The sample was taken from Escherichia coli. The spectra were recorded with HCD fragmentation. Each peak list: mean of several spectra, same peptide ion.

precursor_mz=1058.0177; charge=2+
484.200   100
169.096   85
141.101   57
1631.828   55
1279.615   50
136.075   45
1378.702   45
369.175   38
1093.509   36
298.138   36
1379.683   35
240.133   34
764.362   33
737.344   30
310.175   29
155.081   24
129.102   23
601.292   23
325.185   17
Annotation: 310.175 (y2), 601.292 (y4), 764.362 (y5), 1093.509 (y8), 1279.615 (y10), 1631.828 (y14), 169.096 (b2), 240.133 (b3), 369.175 (b4), 484.200 (b5), 737.344 (b8), 129.102 (y1-H2O), 141.101 (a2), 155.081 (internal PG), 298.138 (internal PAE), 136.075 (imm(Y))
First choice: APAEDPGVVSVSEIYQYYK
Match confidence: high, 99%
Modified residues: none | Formula: C97H143N21O32 | Monoisotopic mass: 2114.0208 Da